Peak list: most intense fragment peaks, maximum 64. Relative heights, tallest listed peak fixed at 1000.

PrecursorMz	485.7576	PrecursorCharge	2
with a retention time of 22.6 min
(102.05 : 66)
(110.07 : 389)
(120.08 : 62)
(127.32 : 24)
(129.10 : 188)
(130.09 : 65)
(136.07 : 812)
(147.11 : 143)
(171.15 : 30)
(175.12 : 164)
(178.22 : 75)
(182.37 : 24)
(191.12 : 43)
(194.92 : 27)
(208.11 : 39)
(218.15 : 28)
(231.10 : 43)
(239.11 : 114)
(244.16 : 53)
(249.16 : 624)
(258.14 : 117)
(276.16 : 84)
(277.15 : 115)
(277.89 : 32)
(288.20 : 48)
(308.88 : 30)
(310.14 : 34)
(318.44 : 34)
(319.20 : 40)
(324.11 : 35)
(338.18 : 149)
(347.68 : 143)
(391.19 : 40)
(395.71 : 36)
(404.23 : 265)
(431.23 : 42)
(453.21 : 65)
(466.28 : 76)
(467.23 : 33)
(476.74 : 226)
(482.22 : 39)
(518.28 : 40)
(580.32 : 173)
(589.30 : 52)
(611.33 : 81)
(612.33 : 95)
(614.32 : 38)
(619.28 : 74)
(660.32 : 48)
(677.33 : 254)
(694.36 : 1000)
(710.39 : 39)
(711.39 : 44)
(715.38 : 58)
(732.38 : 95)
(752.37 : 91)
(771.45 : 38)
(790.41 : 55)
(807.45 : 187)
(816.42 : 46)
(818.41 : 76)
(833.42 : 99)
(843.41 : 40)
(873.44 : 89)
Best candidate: YLNNKYR (prob. 99%)
Modifications: none
Calculated mass: 969.5032 Da
Mass error: -2.6 ppm
Share of listed intensity explained: 54%
Bond coverage: 6 of 6
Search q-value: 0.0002
Protein match: Retinoid isomerohydrolase (RPE65, Q16518)
Position in protein: 299-305
Order not fixed by the main ion series: none
Fragment matches: 694.36 [y_5], 136.07 [immonium Y], 249.16 [a_2], 404.23 [y_6^2], 677.33 [y_5-17], 807.45 [y_6], 580.32 [y_4], 175.12 [y_1], 338.18 [y_2], 347.68 [y_5^2], 277.15 [b_2], 466.28 [y_3], 391.19 [b_3], 395.71 [y_6-17^2]

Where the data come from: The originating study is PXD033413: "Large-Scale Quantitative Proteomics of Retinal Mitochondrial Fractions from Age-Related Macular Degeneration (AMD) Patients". The sample material stems from Homo sapiens. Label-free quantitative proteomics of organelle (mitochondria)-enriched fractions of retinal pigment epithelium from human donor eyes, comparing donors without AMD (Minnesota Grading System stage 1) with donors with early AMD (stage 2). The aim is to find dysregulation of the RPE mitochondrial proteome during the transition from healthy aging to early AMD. Sample details: material: retinal pigment epithelium, organelle-enriched fraction; clinical group: no AMD (Minnesota Grading System stage 1). The proteins underwent trypsin digestion. Instrument used: Orbitrap Fusion Lumos.